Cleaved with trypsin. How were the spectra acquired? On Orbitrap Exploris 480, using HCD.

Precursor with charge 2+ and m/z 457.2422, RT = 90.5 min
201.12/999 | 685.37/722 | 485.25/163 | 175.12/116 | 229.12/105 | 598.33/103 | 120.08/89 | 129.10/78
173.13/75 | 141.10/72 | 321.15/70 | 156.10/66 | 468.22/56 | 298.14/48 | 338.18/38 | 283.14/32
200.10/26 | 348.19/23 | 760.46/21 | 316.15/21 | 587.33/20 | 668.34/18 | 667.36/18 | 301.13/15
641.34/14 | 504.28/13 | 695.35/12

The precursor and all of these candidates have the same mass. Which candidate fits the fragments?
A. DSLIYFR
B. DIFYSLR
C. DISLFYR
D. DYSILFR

Choice C (DISLFYR). b and y ion matches: 4 for A, 3 for B, 7 for C and 1 for D.

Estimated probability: 99%
Annotation:
Imm-F: 120.08
y1: 175.12
a2: 201.12
b2: 229.12
b3-H2O: 298.14
b3: 316.15
y2-NH3: 321.15
y2: 338.18
internal SLF: 348.19
y3-NH3: 468.22
y3: 485.25
y4: 598.33
y5-H2O: 667.36
y5-NH3: 668.34
y5: 685.37